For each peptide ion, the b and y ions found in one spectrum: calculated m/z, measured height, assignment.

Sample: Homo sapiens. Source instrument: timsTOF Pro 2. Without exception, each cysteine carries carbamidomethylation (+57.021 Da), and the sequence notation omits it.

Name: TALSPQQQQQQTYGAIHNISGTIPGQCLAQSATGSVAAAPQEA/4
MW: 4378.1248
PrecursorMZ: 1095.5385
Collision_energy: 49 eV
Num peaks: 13
347.16 448 y3
444.21 999 y4
515.25 422 y5
657.32 435 y7
726.38 460 b7
900.44 363 y10
1001.49 363 y11
1054.53 623 b19(2+)
1098.05 383 b20(2+)
1110.55 130 b10
1233.62 843 b23(2+)
1287.62 337 y14
1454.70 525 b27(2+)

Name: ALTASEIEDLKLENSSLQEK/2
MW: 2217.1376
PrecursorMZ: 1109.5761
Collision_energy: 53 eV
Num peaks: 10
444.25 489 b5
517.30 92 y4
604.33 642 y5
691.36 560 y6
805.41 367 y7
930.44 999 b9
934.45 918 y8
1047.53 520 y9
1288.71 550 y11
1403.74 336 y12

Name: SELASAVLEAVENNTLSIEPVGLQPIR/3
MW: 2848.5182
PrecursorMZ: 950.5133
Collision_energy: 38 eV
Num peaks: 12
385.26 723 y3
440.27 469 y8(2+)
513.31 799 y4
561.34 634 y10(2+)
604.85 338 y11(2+)
683.42 999 y6
879.54 469 y8
890.48 441 y16(2+)
971.50 172 b10
1008.58 593 y9
1208.70 62 y11
1225.17 765 y23(2+)

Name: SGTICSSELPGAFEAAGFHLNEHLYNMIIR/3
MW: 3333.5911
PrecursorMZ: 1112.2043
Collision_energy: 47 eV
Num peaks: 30
246.11 756 b3
288.20 874 y2
359.19 700 b4
401.29 673 y3
519.22 562 b5
532.33 402 y4
606.26 742 b6
646.37 569 y5
693.29 381 b7
708.38 430 y11(2+)
776.91 576 y12(2+)
809.43 673 y6
822.33 500 b8
850.44 999 y13(2+)
878.95 486 y14(2+)
914.47 562 y15(2+)
922.52 562 y7
935.41 950 b9
1014.51 618 y17(2+)
1016.98 340 b20(2+)
1032.47 215 b10
1088.04 472 y18(2+)
1200.60 874 y21(2+)
1257.14 153 y22(2+)
1302.66 458 y10
1321.66 375 y23(2+)
1365.18 291 y24(2+)
1408.69 680 y25(2+)
1415.75 340 y11
1488.71 389 y26(2+)

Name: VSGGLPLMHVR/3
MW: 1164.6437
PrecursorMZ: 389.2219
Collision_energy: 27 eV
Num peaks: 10
274.19 481 y2
376.72 666 y6(2+)
411.25 238 y3
542.29 419 y4
624.37 156 b7
655.37 847 y5
752.42 999 y6
755.41 296 b8
865.51 243 y7
922.53 317 y8

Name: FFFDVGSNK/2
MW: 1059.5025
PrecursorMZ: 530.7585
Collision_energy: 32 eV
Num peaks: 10
261.16 222 y2
295.14 74 b2
348.19 151 y3
405.21 238 y4
504.28 207 y5
619.30 309 y6
656.31 76 b5
713.33 77 b6
766.37 999 y7
913.44 188 y8

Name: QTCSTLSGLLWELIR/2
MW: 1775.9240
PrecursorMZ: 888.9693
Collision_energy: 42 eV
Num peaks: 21
390.14 749 b3
401.29 571 y3
477.18 507 b4
530.33 720 y4
578.22 763 b5
691.31 293 b6
716.41 920 y5
778.34 649 b7
829.49 649 y6
835.36 428 b8
942.58 328 y7
948.45 450 b9
999.60 364 y8
1061.53 221 b10
1086.63 999 y9
1199.71 378 y10
1247.61 606 b11
1300.76 264 y11
1376.65 335 b12
1387.79 606 y12
1547.83 71 y13

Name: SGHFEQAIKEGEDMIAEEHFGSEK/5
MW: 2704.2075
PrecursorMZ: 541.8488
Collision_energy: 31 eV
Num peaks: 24
282.12 713 b3
343.65 468 b6(2+)
363.19 395 y3
417.19 540 y7(2+)
420.21 368 y4
429.19 885 b4
481.71 563 y8(2+)
517.23 440 y9(2+)
558.23 777 b5
567.28 327 y5
573.77 813 y10(2+)
639.30 340 y11(2+)
657.31 527 b12(2+)
686.29 799 b6
704.34 808 y6
714.82 867 b13(2+)
757.33 999 b7
833.38 618 y7
870.41 495 b8
872.40 281 b16(2+)
962.42 100 y8
1033.46 513 y9
1184.57 204 b11
1215.54 223 b22(2+)

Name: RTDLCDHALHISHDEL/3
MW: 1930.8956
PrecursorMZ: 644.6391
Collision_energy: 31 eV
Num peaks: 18
261.14 68 y2
449.70 999 b7(2+)
482.25 695 y8(2+)
485.21 509 b8(2+)
541.76 776 b9(2+)
586.30 757 y10(2+)
600.26 534 y5
610.29 341 b10(2+)
646.30 633 b5
666.83 645 b11(2+)
713.35 242 y6
761.32 428 b6
778.87 310 b13(2+)
836.39 422 b14(2+)
850.41 645 y7
963.49 366 y8
969.42 261 b8
1082.50 403 b9

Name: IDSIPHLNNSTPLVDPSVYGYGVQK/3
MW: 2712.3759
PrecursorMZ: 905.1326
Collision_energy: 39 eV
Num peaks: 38
275.17 365 y2
316.15 358 b3
374.24 433 y3
429.23 294 b4
431.26 197 y4
526.29 229 b5
549.28 845 y10(2+)
594.32 337 y5
596.80 136 b11(2+)
606.80 351 y11(2+)
645.33 326 b12(2+)
651.35 244 y6
656.33 261 y12(2+)
663.35 276 b6
701.87 380 b13(2+)
751.40 387 b14(2+)
761.40 999 y14(2+)
776.43 251 b7
808.92 236 b15(2+)
811.92 326 y15(2+)
814.41 383 y7
890.47 222 b8
900.96 330 b17(2+)
913.48 476 y8
1000.51 279 y9
1004.52 172 b9
1091.55 186 b10
1097.56 505 y10
1142.07 297 b21(2+)
1143.08 236 y21(2+)
1170.58 326 b22(2+)
1192.60 648 b11
1212.59 279 y11
1311.66 211 y12
1402.73 82 b13
1501.80 122 b14
1521.79 32 y14
1616.83 64 b15

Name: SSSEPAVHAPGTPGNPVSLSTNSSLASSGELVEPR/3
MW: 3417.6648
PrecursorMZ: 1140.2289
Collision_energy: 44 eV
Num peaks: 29
272.17 648 y2
401.21 374 y3
559.24 404 b6
613.37 808 y5
638.30 69 b14(2+)
658.30 420 b7
695.32 923 b15(2+)
793.38 602 b17(2+)
795.36 633 b8
799.43 999 y7
836.90 587 b18(2+)
866.40 465 b9
886.46 351 y8
893.44 549 b19(2+)
917.46 633 y18(2+)
973.49 343 y9
1015.52 69 y20(2+)
1044.53 191 y10
1121.52 221 b12
1131.54 313 b24(2+)
1149.58 724 y23(2+)
1188.08 359 b25(2+)
1223.60 69 b26(2+)
1244.65 374 y12
1277.14 595 y26(2+)
1331.68 221 y13
1339.14 648 b29(2+)
1445.72 511 y14
1460.20 69 b31(2+)